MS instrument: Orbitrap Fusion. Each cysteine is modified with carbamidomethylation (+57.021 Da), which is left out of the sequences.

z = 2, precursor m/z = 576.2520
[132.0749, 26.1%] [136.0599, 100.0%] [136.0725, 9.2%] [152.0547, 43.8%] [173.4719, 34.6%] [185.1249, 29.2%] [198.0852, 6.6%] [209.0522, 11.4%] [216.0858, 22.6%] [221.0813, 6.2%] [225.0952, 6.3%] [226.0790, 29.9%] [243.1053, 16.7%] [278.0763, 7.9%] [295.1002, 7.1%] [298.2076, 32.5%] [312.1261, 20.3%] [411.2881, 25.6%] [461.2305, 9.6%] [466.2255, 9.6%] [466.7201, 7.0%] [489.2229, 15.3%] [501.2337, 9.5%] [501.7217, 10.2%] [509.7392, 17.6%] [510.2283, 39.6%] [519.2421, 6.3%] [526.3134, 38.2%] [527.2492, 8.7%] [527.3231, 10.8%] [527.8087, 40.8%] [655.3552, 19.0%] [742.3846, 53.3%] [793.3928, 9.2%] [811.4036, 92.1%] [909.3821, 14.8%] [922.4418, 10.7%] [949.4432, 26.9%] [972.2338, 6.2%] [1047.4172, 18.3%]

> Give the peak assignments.
y1 185.1249, y2 298.2076, y3 411.2881, y4 526.3134, y5 655.3552, y6 742.3846, y7 909.3821, b2 243.1053, y7-H3PO4 811.4036, b2-H2O 225.0952, b2-NH3 226.0790, b3-H3PO4 312.1261, p-H3PO4++ 527.2492, y4 M+1 527.3231

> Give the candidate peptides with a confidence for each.
NQS[Phospho]SEDILR[Label:13C(6)15N(4)]
Reliability: 0.99

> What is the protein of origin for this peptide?
Apoptosis-stimulating of p53 protein 2 (TP53BP2, Q13625), residues 478 to 486.

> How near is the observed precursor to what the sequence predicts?
Taking 576.2520 as the calculated m/z, the error equals 0.0 ppm.

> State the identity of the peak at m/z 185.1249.
m/z 185.1249 is labelled y1, which refers to the last residue (R), charge 1+.

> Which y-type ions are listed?
y1, y2, y3, y4, y5, y6 and y7.